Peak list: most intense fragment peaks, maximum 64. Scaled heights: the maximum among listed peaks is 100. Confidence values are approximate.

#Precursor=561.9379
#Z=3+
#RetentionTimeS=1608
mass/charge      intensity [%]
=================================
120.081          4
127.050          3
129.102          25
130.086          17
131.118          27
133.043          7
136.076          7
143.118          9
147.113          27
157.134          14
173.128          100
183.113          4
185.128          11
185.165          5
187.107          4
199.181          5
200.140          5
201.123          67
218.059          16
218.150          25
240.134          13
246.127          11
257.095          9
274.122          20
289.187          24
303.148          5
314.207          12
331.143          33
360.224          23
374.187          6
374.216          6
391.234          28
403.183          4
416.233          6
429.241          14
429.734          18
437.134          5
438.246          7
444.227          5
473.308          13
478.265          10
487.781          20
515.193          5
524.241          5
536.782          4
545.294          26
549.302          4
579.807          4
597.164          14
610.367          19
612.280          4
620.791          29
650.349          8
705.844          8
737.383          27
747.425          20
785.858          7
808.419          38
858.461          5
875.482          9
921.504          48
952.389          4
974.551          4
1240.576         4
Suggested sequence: IC(+57.02)GIC(+47.98)DVQHHLAAAK
Confidence in the match: 90%
Mods: carbamidomethylation on C2 and trioxidation on C5 | Calculated monoisotopic mass: 1682.7869 Da | Precursor error: +3.0 ppm | Explained intensity: 57% | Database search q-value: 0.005 | Source protein: F420-non-reducing hydrogenase subunit A (mvhA, Q50783) | Species: Methanothermobacter thermautotrophicus | Observed mass: 1682.792 Da | Stretches of unproven order: none
Peak assignments: [(129.102, "y1-H2O"), (130.086, "y1-NH3"), (133.043, "imm C(cam)"), (147.113, "y1"), (157.134, "internal LA-CO"), (185.128, "internal LA"), (200.140, "y2-H2O"), (201.123, "y2-NH3"), (218.059, "internal C(+57.02)G"), (218.150, "y2"), (246.127, "a2"), (274.122, "b2"), (289.187, "y3"), (303.148, "a3"), (331.143, "b3"), (360.224, "y4"), (374.216, "y7++"), (403.183, "internal QHH"), (416.233, "a4"), (429.734, "y8-NH3++"), (437.134, "internal GIC(+47.98)D"), (438.246, "y8++"), (444.227, "b4"), (473.308, "y5"), (487.781, "y9++"), (524.241, "y14+++"), (536.782, "y10-NH3++"), (545.294, "y10++"), (610.367, "y6"), (612.280, "y11-NH3++"), (620.791, "y11++"), (705.844, "y13++"), (747.425, "y7"), (785.858, "y14++"), (858.461, "y8-NH3"), (875.482, "y8"), (974.551, "y9"), (1240.576, "y11")]

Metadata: Sample details: organism: SEM1b microbial consortium (Ruminiclostridium thermocellum, Coprothermobacter proteolyticus, Methanothermobacter thermautotrophicus and others); material: cells from culture; medium: spruce cellulose medium; time: 23 h. Protease: trypsin. Setup: Q Exactive, HCD.